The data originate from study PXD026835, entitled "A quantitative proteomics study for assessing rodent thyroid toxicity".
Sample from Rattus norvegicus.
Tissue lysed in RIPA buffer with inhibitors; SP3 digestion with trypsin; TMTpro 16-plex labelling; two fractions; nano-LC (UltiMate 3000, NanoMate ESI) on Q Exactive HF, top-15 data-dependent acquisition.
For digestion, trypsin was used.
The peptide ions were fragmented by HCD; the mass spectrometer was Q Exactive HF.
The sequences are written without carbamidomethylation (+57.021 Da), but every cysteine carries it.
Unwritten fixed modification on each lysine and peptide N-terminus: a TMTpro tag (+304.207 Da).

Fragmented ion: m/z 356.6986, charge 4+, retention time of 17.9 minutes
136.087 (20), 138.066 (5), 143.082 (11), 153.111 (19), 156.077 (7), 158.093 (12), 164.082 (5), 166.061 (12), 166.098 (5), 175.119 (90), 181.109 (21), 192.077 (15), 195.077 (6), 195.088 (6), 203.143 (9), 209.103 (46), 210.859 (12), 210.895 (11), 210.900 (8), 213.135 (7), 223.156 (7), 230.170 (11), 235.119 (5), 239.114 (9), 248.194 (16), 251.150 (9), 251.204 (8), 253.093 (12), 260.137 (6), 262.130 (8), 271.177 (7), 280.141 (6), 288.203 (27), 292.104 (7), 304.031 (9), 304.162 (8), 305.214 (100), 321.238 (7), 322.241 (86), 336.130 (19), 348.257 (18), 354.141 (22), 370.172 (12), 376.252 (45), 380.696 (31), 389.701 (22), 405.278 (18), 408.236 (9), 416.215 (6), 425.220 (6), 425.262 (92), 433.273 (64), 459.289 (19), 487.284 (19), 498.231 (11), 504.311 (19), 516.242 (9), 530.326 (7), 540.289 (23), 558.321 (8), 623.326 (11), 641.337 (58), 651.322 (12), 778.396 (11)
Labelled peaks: 175.12: y1, 288.20: y2, 425.26: y3, 213.14: y3++, 540.29: y4, 641.34: y5, 778.40: y6, 389.70: y6++, 260.14: y6+++, 425.22: y7++, 433.27: b1, 504.31: b2, 158.09: y1-NH3, 271.18: y2-NH3, 408.24: y3-NH3, 623.33: y5-H2O, 380.70: y6-H2O++, 416.22: y7-H2O++, 487.28: b2-NH3, 558.32: b3-NH3, 405.28: a1, 143.08: internal AA, 181.11: internal AH-CO, 209.10: internal AH, 223.16: internal HL-CO, 239.11: internal HT, 251.15: internal HL, 253.09: internal DH, 280.14: internal AAH, 336.13: internal HTD-H2O, 354.14: internal HTD, 305.21: intact tag
Candidate: QAAAHTDHLR (99%)
Error: +0.0 ppm; Intensity explained: 65%; Measured neutral mass: 1422.765 Da; Stretches of unproven order: none